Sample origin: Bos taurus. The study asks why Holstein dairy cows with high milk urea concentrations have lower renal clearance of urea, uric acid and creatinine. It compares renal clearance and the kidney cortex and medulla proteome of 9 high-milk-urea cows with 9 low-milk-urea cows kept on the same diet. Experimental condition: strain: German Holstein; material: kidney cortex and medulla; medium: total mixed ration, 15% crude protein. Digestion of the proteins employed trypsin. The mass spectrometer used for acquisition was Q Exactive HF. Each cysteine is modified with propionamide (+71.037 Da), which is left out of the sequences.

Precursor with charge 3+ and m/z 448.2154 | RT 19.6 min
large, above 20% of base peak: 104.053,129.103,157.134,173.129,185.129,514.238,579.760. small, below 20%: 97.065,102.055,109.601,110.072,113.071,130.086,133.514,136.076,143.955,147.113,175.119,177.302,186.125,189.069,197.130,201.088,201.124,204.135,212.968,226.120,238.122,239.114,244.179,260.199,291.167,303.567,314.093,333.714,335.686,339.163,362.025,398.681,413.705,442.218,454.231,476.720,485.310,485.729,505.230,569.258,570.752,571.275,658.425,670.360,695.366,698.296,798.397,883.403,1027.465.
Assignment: AIMGSGKEDYSGK (confident, 99%)
Modified residues: none
Precursor mass error: +0.7 ppm
Explained intensity: 66%
Protein match: Spermine synthase (SMS, Q3SZA5)
Protein positions: 179-191
Species: Bos taurus
Precursor neutral mass: 1341.624 Da
Fragment matches:
y1	147.113
y2	204.135
y3	291.167
y4	454.231
y5	569.258
y6	698.296
y7²⁺	413.705
y9²⁺	485.729
y10	1027.465
y10²⁺	514.238
y11²⁺	579.760
b2	185.129
y1-H2O	129.103
y1-NH3	130.086
y2-H2O	186.125
y9-H2O²⁺	476.720
y10-H2O²⁺	505.230
y11-H2O²⁺	570.752
a2	157.134
internal MG	189.069
imm E	102.055
imm M	104.053
imm Y	136.076